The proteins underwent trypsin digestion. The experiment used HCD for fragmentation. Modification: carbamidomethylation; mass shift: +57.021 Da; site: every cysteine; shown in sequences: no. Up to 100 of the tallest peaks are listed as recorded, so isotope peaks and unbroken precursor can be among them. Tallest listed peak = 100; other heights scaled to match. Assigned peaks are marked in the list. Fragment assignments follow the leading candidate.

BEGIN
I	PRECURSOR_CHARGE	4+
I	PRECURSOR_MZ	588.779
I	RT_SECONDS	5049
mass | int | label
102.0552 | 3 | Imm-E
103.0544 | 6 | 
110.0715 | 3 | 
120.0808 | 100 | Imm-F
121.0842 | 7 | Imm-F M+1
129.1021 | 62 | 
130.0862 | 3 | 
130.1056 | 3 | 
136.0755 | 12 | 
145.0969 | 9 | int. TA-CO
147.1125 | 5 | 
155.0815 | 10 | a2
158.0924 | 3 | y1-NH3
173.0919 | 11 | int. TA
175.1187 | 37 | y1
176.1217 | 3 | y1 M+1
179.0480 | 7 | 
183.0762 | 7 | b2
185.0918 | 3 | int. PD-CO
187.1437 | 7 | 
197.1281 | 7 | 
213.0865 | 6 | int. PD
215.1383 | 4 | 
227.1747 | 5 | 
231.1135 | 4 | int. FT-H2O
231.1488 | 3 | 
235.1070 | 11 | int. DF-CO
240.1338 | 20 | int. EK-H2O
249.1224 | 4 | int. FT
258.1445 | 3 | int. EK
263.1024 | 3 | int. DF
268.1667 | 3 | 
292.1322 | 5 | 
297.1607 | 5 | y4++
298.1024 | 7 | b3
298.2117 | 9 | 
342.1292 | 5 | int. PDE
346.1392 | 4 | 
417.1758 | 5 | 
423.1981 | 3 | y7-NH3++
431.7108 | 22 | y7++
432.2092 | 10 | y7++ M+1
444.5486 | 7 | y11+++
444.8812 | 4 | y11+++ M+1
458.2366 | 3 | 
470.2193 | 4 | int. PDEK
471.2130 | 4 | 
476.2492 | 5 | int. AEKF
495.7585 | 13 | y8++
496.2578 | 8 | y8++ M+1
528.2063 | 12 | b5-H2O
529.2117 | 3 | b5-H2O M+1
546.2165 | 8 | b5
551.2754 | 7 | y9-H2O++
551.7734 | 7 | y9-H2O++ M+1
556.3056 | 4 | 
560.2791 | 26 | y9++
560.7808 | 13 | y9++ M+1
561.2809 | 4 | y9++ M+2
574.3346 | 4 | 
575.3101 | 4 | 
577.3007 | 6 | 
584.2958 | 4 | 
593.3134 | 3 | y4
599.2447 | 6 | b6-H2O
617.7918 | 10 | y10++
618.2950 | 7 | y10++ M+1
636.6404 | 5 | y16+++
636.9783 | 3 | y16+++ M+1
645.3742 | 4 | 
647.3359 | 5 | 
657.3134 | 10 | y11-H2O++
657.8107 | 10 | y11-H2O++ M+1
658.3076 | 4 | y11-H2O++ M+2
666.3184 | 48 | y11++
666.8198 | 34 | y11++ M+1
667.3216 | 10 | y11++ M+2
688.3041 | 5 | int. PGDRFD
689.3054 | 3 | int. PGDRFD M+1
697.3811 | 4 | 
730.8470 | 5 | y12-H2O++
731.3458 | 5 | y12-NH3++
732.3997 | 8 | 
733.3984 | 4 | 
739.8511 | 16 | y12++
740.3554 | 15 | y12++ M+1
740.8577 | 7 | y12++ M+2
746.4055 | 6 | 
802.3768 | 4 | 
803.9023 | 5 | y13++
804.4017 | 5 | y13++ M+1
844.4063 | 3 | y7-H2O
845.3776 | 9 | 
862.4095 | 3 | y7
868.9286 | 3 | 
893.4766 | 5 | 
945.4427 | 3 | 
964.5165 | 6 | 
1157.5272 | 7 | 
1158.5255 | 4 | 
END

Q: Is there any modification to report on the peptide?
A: Yes, specifically cyclisation to pyroglutamate on the N-terminus.

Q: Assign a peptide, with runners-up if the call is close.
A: (-17.03)-QADFTAEKFPDEKPGDRFDR
How sure: 99%

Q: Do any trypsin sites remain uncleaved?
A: Yes; the enzyme missed 2, after K8 and R17.

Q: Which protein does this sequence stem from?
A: Intracellular hyaluronan-binding protein 4 (HABP4, Q5JVS0), residues 159 to 178.

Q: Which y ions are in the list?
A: y1, y4, y7, y8, y9, y10, y11, y12, y13 and y16.